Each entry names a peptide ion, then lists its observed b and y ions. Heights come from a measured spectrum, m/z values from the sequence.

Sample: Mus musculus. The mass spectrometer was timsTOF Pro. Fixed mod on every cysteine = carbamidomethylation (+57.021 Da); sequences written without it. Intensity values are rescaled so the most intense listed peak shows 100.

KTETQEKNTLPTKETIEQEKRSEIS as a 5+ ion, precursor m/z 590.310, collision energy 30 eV
488.757 34 y(8)²⁺
587.309 74 b(10)²⁺
588.299 34 b(5)
591.310 70 y(5)
635.836 36 b(11)²⁺
660.344 53 y(11)²⁺
717.341 36 b(6)
719.405 16 y(6)
724.865 51 y(12)²⁺
788.912 100 y(13)²⁺
839.436 43 y(14)²⁺
848.447 34 y(7)
887.963 74 y(15)²⁺
976.506 44 y(8)

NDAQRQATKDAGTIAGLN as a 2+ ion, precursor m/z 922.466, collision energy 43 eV
374.203 76 y(4)
429.173 9 b(4)
585.274 31 b(5)
588.335 53 y(6)
645.357 9 y(7)
713.333 52 b(6)
716.394 100 y(8)
784.370 49 b(7)
831.421 47 y(9)
885.417 63 b(8)
959.516 51 y(10)
1013.512 45 b(9)

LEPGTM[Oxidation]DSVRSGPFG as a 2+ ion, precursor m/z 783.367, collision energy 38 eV
320.160 61 y(3)
464.214 78 y(5)
620.315 63 y(6)
719.383 100 y(7)
806.416 41 y(8)
921.442 12 y(9)
1068.478 12 y(10)
1102.520 46 b(10)

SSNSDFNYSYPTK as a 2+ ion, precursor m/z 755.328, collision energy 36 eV
345.213 90 y(3)
376.146 30 b(4)
491.173 100 b(5)
508.277 10 y(4)
595.309 85 y(5)
638.242 80 b(6)
758.372 72 y(6)
872.415 76 y(7)
1002.380 63 b(9)
1019.483 46 y(8)

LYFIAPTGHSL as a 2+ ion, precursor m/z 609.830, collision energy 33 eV
356.193 4 y(3)
413.214 33 y(4)
424.223 65 b(3)
514.262 27 y(5)
537.307 15 b(4)
608.344 23 b(5)
611.315 63 y(6)
682.352 74 y(7)
795.436 34 y(8)
863.466 21 b(8)
942.504 100 y(9)

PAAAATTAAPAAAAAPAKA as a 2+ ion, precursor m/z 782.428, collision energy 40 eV
311.171 69 b(4)
382.208 46 b(5)
386.240 81 y(4)
457.277 38 y(5)
483.256 57 b(6)
584.304 100 b(7)
599.351 63 y(7)
655.341 32 b(8)
726.378 45 b(9)
838.478 85 y(10)
909.515 18 y(11)
980.552 81 y(12)
1081.600 19 y(13)

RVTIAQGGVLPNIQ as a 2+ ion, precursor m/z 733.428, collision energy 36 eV
357.224 25 b(3)
374.203 15 y(3)
470.309 13 b(4)
471.256 100 y(4)
584.340 80 y(5)
669.404 55 b(6)
683.409 38 y(6)
726.426 29 b(7)
740.430 51 y(7)
783.447 43 b(8)
797.452 32 y(8)
882.516 54 b(9)
925.510 21 y(9)
995.600 82 b(10)

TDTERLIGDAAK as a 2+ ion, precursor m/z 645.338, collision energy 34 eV
318.130 98 b(3)
404.214 98 y(4)
574.320 65 y(6)
603.273 100 b(5)
716.357 100 b(6)
829.441 56 b(7)
843.505 91 y(8)
886.463 98 b(8)
1001.490 91 b(9)
1072.527 70 b(10)

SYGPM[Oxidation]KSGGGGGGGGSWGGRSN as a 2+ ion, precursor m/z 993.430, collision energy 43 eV
433.215 82 y(4)
490.237 100 y(5)
552.212 27 b(5)
676.316 44 y(6)
680.307 78 b(6)
767.339 44 b(7)
877.391 96 y(9)
934.413 73 y(10)
938.404 79 b(10)
995.425 29 b(11)

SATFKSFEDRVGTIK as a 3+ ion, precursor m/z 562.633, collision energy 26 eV
394.735 44 y(7)²⁺
407.193 49 b(4)
459.256 55 y(8)²⁺
532.790 53 y(9)²⁺
535.287 10 b(5)
576.306 58 y(10)²⁺
622.320 39 b(6)
634.817 45 b(11)²⁺
640.354 78 y(11)²⁺
663.328 42 b(12)²⁺
673.436 48 y(6)
713.852 69 b(13)²⁺
713.888 87 y(12)²⁺
764.412 100 y(13)²⁺
769.388 18 b(7)
770.394 38 b(14)²⁺
788.462 25 y(7)
898.430 32 b(8)
917.505 73 y(8)
1013.457 35 b(9)

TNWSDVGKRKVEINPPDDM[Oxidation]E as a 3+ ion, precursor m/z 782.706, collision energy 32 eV
410.123 100 y(3)
719.255 79 y(6)
814.431 70 b(14)²⁺
862.958 30 b(15)²⁺
946.382 55 y(8)
968.997 98 b(17)²⁺
1066.010 82 y(18)²⁺